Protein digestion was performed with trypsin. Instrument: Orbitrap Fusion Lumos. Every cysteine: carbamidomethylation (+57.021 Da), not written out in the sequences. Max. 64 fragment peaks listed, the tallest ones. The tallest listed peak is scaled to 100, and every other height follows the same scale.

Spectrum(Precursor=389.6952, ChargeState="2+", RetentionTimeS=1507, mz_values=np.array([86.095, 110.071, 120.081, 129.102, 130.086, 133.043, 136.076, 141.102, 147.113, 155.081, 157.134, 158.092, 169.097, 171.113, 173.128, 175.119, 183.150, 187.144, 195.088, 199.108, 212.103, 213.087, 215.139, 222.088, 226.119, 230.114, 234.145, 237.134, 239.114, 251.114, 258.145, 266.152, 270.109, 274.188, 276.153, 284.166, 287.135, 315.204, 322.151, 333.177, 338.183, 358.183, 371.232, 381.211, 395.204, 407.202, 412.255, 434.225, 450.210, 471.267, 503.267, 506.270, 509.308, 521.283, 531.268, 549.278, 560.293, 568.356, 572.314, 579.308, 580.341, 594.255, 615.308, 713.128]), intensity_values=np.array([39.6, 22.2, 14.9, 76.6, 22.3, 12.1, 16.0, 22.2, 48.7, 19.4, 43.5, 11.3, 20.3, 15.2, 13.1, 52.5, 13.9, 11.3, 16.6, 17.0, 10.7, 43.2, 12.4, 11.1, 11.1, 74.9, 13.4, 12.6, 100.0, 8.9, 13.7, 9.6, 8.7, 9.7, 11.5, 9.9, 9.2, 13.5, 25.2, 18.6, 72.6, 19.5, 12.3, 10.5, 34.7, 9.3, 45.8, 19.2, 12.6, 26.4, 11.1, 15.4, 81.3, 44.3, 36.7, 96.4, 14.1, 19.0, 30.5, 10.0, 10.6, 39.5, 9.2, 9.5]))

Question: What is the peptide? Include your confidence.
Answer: THVGPGPN (confidence 98%)

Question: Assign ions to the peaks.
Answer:
230.114,y2
287.135,y3
239.114,b2
338.183,b3
395.204,b4
549.278,b6
212.103,y2-H2O
213.087,y2-NH3
270.109,y3-NH3
531.268,b6-H2O
521.283,a6
110.071,imm(H)

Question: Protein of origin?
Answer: Outer dense fiber protein 3 (g.15499, A0A1B6GHM7, Cuerna arida), residues 46 to 53.

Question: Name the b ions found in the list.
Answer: b2, b3, b4 and b6.